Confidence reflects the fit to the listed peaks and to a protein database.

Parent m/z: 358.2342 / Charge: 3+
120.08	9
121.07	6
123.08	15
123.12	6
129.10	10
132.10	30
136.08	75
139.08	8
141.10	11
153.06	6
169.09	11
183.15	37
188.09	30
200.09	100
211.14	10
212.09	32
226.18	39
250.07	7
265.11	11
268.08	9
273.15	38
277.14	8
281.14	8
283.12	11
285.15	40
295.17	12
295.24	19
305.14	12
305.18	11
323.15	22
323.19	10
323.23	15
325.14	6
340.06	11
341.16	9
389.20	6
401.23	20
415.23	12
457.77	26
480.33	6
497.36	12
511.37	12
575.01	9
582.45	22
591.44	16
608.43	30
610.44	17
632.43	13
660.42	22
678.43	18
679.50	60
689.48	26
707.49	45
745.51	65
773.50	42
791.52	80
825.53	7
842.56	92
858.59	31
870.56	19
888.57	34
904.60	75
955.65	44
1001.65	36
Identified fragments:
y1 132.10
imm. Y 136.08
a2 141.10
y2 295.17
int PLLR 480.33
int LRKV 497.36
int LLRK 511.37
int PLLRK 608.43
y5 678.43
int PLLRKV 707.49
y6 791.52
y7 904.60
y8 1001.65
Suggested sequence: APLLRKVYL - 0.99
Modifications: none; Chemical formula: C52H89N13O11; Calculated monoisotopic mass: 1071.6805 Da; Intensity explained: 28%; Cleavages seen: 6 of 8; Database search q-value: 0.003; Precursor neutral mass: 1071.681 Da; Residues the ladder does not order: R5-V7

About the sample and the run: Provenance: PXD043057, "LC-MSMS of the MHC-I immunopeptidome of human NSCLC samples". Organism of origin: Homo sapiens. No protease was used to prepare these peptides. Analysis was carried out on orbitrap.